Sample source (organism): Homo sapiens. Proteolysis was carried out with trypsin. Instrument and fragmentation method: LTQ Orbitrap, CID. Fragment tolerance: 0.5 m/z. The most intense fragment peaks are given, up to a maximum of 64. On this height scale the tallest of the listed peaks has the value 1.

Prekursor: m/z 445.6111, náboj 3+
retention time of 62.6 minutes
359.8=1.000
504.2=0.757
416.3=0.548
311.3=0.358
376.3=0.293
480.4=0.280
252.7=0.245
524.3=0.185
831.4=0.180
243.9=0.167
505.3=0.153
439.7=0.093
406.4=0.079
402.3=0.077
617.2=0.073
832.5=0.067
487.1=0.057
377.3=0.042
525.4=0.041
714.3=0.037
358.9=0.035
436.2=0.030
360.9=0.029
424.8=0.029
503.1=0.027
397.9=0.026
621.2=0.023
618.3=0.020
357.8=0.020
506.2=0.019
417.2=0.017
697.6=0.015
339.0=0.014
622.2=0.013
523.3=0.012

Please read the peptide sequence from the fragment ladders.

The 3+ precursor ion, m/z 445.6111, has neutral mass 1333.811 Da.

For the y series, read from the C-terminus and start from water plus a proton (19.018):
y1 376.3: +357.3 = K(+229.16)
y2 504.2: +127.9 = Q
y3 617.2: +113.0 = L/I
y4 714.3: +97.1 = P
Subtracting the last y ion from MH+: 620.5 = a stretch that the mass alone does not identify

The b-ion series, read from the N-terminus, with a start of 1.007 (one proton):
b2 524.3: +523.3 = possibly F + F, or F + M(+15.99), or M + Y, or M(+15.99) + M(+15.99), after taking off the terminal +229.16 (order not shown)
b3 621.2: +96.9 = P
b5 831.4: +210.2 = possibly L/I + P (order not shown)
Gap between the last b ion and the whole peptide (MH+, less water): 485.4 = possibly K(+229.16) + Q (order not shown)

These singly charged ions give only part of the sequence: (523.3 Da)PPLQK[+229.1629]. Mass does not tell L from I, so L stands for either.

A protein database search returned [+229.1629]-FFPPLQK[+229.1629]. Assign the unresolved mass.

523.3 Da is [+229.1629]-FF, whose residues add up to 523.300.
Peptide mass: 1333.816 Da (calculated).

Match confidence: 99%
Ion assignments: 359.8 (b4++), 504.2 (y2), 416.3 (b5++), 311.3 (b3++), 376.3 (y1), 480.4 (b6++), 252.7 (y2++), 524.3 (b2), 831.4 (b5), 505.3 (y2 isotope), 439.7 (precursor-H2O+++), 406.4 (y5++), 617.2 (y3), 832.5 (b5 isotope), 487.1 (y2-NH3), 525.4 (b2 isotope), 714.3 (y4), 621.2 (b3), 618.3 (y3 isotope)